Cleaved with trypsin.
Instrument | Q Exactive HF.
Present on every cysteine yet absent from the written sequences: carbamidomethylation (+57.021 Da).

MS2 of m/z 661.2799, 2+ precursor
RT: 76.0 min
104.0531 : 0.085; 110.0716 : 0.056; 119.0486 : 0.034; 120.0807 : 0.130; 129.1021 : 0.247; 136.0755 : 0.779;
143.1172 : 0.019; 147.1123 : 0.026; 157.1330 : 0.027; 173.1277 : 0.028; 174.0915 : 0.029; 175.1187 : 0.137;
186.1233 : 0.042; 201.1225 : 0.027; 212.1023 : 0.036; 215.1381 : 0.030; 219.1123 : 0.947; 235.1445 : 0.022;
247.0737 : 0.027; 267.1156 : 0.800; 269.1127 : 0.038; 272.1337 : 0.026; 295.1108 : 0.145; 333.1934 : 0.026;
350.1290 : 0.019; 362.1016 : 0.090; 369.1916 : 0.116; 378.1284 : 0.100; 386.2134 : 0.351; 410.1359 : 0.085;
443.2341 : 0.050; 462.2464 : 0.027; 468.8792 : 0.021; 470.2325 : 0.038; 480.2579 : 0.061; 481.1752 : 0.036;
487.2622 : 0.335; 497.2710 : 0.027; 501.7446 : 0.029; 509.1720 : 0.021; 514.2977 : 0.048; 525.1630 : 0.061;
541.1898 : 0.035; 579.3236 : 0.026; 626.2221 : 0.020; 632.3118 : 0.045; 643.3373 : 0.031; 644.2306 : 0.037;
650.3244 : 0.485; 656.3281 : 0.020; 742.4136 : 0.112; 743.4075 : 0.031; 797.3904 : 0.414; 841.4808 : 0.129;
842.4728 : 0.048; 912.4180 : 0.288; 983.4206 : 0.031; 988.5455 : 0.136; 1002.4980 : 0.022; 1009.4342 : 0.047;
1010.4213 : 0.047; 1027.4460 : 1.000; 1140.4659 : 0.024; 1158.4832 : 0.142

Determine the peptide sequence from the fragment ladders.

In neutral form, the 2+ precursor at m/z 661.2799 has a mass of 1320.545 Da.

y series, reading in from the C-terminus, initial value water plus a proton (19.018):
y1 175.1187: +156.1009 = R
y3 386.2134: +211.0947 = a mass that would fit N + P
y4 487.2622: +101.0488 = T
y5 650.3244: +163.0622 = Y
y6 797.3904: +147.0660 = F
y7 912.4180: +115.0276 = D
y8 1027.4460: +115.0280 = D
y9 1158.4832: +131.0372 = M
From the final y ion to the full peptide (MH+): 163.07 = Y

Start at 1.007 (a proton) and follow the b series from the N-terminus:
b2 295.1108: +294.1035 = a mass that would fit F + M(+15.99), or M + Y
b3 410.1359: +115.0251 = D
b4 525.1630: +115.0271 = D

Sequence with mass gaps: YMDDFYT<gap 211.0947>R.

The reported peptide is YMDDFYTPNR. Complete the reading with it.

211.0947: PN, 211.096 by calculation
Total: 1320.544 Da calculated, 1320.545 Da from the precursor.

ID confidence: 99%
Peak labels: 104.0531 imm. M; 120.0807 imm. F; 136.0755 imm. Y; 175.1187 y1; 212.1023 PN internal; 247.0737 MD internal; 267.1156 a2; 272.1337 y2-NH3; 295.1108 b2; 362.1016 MDD internal; 378.1284 DDF internal; 386.2134 y3; 410.1359 b3; 470.2325 y4-NH3; 487.2622 y4; 509.1720 MDDF internal; 525.1630 b4; 541.1898 DDFY internal; 632.3118 y5-H2O; 650.3244 y5; 797.3904 y6; 912.4180 y7; 1009.4342 y8-H2O; 1010.4213 y8-NH3; 1027.4460 y8; 1140.4659 y9-H2O; 1158.4832 y9